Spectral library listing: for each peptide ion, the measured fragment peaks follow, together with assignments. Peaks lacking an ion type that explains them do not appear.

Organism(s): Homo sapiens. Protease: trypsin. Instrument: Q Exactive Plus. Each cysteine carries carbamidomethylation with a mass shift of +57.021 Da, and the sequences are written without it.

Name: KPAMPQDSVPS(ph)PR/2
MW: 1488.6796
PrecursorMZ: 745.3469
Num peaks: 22
141.10 1 internal-PA-28
169.10 18 internal-PA
175.12 6 y1
209.13 4 b2-17
226.15 13 b2
272.17 52 y2
279.18 16 b3-18
297.19 5 b3
300.14 13 internal-PAM
341.14 5 internal-PQD
428.23 26 b4
438.24 31 y4-98
482.75 9 y9-98^2+
536.22 7 y4
624.34 18 y6-98
632.31 10 y12-98^2+
696.36 100 precursor-98^2+
954.47 16 b9
964.48 87 y9-98
1062.46 12 y9
1095.52 18 y10-98
1166.55 20 y11-98
Posterior probability: 99%